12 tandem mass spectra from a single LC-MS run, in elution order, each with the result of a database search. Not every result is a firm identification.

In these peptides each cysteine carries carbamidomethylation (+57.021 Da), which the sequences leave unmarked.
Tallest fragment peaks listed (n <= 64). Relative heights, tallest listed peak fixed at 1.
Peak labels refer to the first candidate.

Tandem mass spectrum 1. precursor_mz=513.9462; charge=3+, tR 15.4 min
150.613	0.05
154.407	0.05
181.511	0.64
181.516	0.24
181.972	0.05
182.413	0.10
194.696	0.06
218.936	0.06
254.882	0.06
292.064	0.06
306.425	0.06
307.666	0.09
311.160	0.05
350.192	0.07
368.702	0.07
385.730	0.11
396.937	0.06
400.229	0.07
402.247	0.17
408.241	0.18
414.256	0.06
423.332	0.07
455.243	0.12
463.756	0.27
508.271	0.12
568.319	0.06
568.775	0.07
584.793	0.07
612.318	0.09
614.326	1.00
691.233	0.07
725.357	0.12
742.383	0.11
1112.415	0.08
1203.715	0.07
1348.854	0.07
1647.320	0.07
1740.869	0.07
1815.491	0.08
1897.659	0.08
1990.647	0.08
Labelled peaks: no ion series assigned
Plausible peptides: unknown

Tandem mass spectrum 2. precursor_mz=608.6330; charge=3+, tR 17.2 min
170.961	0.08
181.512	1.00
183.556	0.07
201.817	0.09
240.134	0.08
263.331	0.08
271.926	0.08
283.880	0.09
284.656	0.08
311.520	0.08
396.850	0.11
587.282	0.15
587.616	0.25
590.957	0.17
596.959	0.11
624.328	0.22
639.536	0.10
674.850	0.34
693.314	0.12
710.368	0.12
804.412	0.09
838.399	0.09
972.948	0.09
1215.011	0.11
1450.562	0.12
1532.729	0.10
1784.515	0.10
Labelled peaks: 624.33 is y12++; 674.85 is y13++ +T; 710.37 is y14++ +A; 804.41 is y16++ +ST
Plausible peptides:
1. ESSTATVQASRASSATNR	60%
2. none of these	40%

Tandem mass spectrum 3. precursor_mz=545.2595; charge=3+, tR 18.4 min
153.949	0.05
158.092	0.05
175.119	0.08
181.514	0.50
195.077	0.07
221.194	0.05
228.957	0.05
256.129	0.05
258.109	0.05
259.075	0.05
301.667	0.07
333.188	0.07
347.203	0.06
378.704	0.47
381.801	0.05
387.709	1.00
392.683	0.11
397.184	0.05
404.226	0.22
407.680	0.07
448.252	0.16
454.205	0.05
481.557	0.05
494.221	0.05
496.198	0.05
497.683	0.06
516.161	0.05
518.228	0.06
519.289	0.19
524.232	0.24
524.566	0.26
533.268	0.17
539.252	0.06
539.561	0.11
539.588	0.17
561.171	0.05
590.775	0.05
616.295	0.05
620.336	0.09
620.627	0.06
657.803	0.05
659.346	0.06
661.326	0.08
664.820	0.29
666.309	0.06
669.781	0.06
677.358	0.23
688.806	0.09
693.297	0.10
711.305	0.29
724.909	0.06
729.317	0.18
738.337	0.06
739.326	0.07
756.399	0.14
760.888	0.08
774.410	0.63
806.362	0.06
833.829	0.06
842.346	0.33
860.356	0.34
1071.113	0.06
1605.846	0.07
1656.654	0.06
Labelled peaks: 175.12 is y1 +R; 347.20 is y3 +TA; 448.25 is y4 +T; 519.29 is y5 +A; 620.34 is y6 +T; 677.36 is y7 +G; 774.41 is y8 +P; 387.71 is y8++; 397.18 is b4; 454.21 is b5 +G; 729.32 is b8 +STS; 860.36 is b9 +M; 158.09 is y1-NH3; 301.67 is y6-H2O++; 659.35 is y7-H2O; 756.40 is y8-H2O; 378.70 is y8-H2O++; 711.31 is b8-H2O; 842.35 is b9-H2O; 539.25 is precursor-H2O+++; 539.59 is precursor-NH3+++; 256.13 is int. PGT
Plausible peptides:
1. TSAHGSTSMPGTATTAR	99%
Theoretical neutral mass: 1632.7526 Da | Bonds covered: 10 of 16 | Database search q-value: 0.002 | Protein match: Uncharacterized protein (CHLRE_01g026950v5, A0A2K3E6H4)

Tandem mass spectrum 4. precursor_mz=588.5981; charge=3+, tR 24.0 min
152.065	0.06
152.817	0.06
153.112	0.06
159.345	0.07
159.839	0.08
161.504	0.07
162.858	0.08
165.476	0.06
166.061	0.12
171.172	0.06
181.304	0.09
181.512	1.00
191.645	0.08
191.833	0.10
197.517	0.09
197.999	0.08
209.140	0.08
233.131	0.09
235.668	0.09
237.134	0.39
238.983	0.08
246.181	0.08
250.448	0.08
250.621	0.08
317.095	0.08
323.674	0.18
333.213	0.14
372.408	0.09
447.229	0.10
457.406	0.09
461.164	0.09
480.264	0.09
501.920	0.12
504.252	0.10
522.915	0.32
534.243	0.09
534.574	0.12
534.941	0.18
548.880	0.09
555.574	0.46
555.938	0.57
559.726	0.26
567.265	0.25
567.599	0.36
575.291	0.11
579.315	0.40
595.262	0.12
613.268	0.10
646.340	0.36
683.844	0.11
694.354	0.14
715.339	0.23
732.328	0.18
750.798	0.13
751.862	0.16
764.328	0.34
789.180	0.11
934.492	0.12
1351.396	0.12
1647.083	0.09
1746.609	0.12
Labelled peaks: no ion series assigned
Plausible peptides: no confident match

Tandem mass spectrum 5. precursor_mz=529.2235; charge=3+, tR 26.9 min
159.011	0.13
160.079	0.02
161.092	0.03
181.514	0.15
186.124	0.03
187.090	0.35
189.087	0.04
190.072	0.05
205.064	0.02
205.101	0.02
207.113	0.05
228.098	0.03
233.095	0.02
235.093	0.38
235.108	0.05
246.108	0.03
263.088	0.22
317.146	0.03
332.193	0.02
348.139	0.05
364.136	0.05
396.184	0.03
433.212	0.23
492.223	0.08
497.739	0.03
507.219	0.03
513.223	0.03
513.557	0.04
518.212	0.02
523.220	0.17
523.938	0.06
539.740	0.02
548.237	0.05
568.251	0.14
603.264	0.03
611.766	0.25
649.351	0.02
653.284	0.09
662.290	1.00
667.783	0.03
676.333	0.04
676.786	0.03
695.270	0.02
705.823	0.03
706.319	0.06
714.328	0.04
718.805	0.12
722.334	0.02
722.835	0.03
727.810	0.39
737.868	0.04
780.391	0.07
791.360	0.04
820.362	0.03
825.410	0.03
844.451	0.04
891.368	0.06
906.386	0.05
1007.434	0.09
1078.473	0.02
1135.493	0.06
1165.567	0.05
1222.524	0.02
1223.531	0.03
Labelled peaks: 332.19 is y3 +GQK; 492.22 is y4 +C; 706.32 is y6 +DV; 820.36 is y7 +N; 235.11 is b2 +YA; 548.24 is b5 +SPE; 695.27 is b6 +M[Oxidation]; 207.11 is a2; 523.22 is precursor-H2O+++
Plausible peptides:
1. YASPEM[Oxidation]ANDVCGQK	75%
2. none of these	25%

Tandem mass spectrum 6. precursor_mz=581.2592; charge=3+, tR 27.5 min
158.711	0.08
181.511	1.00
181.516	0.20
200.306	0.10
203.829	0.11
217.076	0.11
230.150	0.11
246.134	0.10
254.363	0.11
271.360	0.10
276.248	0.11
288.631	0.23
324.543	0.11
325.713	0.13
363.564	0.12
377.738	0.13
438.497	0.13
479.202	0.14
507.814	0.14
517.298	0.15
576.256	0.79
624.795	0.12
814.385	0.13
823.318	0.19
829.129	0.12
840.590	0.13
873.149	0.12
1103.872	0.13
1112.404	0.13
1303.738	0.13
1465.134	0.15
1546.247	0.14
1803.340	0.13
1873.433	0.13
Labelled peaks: no ion series assigned
Plausible peptides: no reliable match

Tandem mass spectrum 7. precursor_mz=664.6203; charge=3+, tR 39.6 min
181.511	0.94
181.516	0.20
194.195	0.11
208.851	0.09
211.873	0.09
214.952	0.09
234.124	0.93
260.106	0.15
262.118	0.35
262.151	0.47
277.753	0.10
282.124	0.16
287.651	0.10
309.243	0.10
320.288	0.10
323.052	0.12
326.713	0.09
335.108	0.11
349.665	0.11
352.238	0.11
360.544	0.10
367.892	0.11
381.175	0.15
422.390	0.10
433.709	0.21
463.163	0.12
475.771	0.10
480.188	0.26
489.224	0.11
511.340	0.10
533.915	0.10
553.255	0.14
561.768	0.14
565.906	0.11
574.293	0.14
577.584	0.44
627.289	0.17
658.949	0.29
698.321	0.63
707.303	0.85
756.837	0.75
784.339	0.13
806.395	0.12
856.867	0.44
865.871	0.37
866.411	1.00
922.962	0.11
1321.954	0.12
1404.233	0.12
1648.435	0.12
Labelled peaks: no ion series assigned
Plausible peptides: no reliable match

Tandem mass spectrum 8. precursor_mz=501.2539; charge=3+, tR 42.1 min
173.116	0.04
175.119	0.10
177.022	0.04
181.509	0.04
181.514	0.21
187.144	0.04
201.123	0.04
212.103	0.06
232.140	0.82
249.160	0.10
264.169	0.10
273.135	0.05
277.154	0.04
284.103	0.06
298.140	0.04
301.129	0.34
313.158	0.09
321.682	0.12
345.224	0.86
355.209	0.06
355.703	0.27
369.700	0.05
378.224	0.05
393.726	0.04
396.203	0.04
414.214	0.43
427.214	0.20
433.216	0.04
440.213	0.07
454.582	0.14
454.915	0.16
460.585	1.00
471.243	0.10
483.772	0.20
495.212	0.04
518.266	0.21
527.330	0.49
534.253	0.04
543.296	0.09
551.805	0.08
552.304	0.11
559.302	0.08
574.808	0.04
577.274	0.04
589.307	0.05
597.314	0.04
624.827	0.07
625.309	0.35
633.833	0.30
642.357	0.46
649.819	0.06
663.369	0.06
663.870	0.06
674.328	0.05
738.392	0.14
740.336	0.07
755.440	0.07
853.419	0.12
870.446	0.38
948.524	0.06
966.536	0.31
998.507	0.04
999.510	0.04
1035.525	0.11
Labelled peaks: no ion series assigned
Plausible peptides: unidentified

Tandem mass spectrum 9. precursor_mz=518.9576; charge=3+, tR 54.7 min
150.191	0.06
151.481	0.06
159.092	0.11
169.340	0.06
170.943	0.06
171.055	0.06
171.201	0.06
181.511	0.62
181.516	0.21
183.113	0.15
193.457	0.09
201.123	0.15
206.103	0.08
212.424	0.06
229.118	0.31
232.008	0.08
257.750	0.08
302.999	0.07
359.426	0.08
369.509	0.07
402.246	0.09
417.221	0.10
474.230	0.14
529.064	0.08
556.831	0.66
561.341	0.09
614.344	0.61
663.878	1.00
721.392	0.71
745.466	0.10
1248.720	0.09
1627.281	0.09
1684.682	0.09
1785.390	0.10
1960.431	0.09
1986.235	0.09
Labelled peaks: 402.25 is y3 +INR; 556.83 is y10++; 614.34 is y11++ +D; 663.88 is y12++ +V; 721.39 is y13++ +D; 229.12 is b2 +LD; 201.12 is a2
Plausible peptides:
1. LDVDGLRGDIVINR	90%
Theoretical neutral mass: 1553.8526 Da | Bonds covered: 5 of 13 | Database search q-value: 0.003 | Protein match: Mg-protoporphyrin IX chelatase (CHLRE_12g510800v5, A8IKQ6)

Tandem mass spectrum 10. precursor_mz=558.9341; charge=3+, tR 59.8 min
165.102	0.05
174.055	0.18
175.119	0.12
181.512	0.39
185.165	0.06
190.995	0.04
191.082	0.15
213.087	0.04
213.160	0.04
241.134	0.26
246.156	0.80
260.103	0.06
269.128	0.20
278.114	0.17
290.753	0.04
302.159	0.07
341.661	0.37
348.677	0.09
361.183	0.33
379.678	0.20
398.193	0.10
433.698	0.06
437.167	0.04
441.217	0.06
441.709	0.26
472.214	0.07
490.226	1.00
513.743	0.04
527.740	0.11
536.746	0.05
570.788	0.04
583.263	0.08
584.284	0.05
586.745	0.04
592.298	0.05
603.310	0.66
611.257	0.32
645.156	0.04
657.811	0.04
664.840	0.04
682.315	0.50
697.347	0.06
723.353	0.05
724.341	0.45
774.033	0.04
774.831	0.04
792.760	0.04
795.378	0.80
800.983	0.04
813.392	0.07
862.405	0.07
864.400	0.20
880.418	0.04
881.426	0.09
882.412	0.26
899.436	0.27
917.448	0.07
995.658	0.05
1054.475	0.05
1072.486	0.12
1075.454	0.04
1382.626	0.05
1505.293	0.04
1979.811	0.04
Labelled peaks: no ion series assigned
Plausible peptides: no reliable match

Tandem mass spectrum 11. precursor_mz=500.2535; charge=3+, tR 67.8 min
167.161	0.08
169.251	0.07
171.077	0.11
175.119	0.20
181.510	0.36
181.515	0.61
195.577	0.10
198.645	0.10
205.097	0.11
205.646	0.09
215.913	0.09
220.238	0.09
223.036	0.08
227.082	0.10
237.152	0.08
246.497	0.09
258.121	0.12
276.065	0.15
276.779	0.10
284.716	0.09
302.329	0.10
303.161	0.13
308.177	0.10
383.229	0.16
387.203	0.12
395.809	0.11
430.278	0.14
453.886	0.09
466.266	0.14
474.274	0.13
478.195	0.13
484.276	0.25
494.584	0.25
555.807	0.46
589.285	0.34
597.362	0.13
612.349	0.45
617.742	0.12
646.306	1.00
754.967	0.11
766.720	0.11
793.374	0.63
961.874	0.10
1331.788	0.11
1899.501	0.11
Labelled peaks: 175.12 is y1 +R; 430.28 is y4 +AAL; 474.27 is y8++; 555.81 is y9++ +Y; 612.35 is y10++ +L; 276.07 is b2 +CD
Plausible peptides:
1. CDLYDRFVAALR	90%
Theoretical neutral mass: 1497.7398 Da | Bonds covered: 5 of 11 | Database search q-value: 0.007 | Protein match: JmjC domain-containing protein (CHLRE_12g485950v5, A0A2K3D2G6)

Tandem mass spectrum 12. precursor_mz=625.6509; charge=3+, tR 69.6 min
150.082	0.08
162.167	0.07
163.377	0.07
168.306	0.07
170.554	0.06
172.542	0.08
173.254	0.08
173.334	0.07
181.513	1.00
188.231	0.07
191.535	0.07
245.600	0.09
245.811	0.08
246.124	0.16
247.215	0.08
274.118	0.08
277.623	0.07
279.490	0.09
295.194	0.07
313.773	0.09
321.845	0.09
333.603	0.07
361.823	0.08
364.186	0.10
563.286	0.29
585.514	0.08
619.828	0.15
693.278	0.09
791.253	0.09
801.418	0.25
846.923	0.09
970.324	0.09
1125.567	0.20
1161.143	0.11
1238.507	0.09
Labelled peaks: 1125.57 is y9; 563.29 is y9++; 619.83 is y10++ +L; 801.42 is y13++ +SLY; 274.12 is b2 +SW; 246.12 is a2; 364.19 is int. SLY
Plausible peptides:
1. SWSLYLPCHILAMQR	60%
2. none of these	40%

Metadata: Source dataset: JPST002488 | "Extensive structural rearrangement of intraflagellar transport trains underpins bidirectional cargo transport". organism=Chlamydomonas reinhardtii. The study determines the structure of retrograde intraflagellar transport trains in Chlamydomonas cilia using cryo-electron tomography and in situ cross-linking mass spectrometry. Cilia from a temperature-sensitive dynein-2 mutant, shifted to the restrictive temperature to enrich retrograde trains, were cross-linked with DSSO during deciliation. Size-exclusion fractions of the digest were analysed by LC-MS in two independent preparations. Sample details: strain: CC-4422 (dhc1b-3, mt+); genotype: dhc1b-3 temperature-sensitive dynein-2 heavy chain mutant; material: cilia; treatment: 34 °C for 10 hours, in situ DSSO cross-linking; medium: Tris-acetate-phosphate (TAP); extract: DSSO cross-linked peptides, size exclusion chromatography fraction; fraction: SEC B12. Proteins were digested with trypsin. The instrument was Orbitrap Eclipse.